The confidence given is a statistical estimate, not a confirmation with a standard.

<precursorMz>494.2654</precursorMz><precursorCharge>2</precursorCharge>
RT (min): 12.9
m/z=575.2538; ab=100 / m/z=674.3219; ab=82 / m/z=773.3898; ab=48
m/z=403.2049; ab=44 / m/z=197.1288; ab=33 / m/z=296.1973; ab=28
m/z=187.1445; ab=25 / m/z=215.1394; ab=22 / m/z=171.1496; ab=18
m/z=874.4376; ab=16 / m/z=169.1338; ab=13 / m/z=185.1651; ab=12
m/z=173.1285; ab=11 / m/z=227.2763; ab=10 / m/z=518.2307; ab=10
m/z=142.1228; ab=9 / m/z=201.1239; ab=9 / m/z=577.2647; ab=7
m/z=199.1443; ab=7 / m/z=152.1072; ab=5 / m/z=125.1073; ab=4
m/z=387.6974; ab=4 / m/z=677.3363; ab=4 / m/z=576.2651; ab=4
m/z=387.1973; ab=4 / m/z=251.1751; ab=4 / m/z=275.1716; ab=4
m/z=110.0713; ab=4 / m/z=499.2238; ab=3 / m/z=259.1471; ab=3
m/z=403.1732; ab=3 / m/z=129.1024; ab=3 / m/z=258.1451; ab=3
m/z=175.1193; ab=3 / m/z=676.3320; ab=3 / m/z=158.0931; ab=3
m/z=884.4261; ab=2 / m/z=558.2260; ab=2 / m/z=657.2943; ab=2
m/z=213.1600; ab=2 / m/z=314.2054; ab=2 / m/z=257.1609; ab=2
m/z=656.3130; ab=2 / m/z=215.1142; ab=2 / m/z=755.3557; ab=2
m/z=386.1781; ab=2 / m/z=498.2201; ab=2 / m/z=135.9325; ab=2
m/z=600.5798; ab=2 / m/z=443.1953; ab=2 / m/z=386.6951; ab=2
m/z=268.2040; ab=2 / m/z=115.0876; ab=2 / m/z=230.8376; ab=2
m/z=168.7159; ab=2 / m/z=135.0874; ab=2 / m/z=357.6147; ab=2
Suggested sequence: LTVVGDGNGR
Probability: 99%
Theoretical neutral mass: 986.5145 Da; Intensity explained: 78%; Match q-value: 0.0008; Measured neutral mass: 986.516 Da; Order not shown by the fragments: G7-G9
Labelled peaks: 175.1193 y1; 403.2049 y4; 518.2307 y5; 575.2538 y6; 674.3219 y7; 773.3898 y8; 387.1973 y8(2+); 874.4376 y9; 215.1394 b2; 314.2054 b3; 158.0931 y1-NH3; 215.1142 y2-NH3; 386.1781 y4-NH3; 558.2260 y6-NH3; 656.3130 y7-H2O; 657.2943 y7-NH3; 197.1288 b2-H2O; 296.1973 b3-H2O; 187.1445 a2; 171.1496 int VV-CO; 173.1285 int TV-CO; 199.1443 int VV; 201.1239 int TV

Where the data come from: Digestion enzyme: trypsin. Fragmentation: HCD.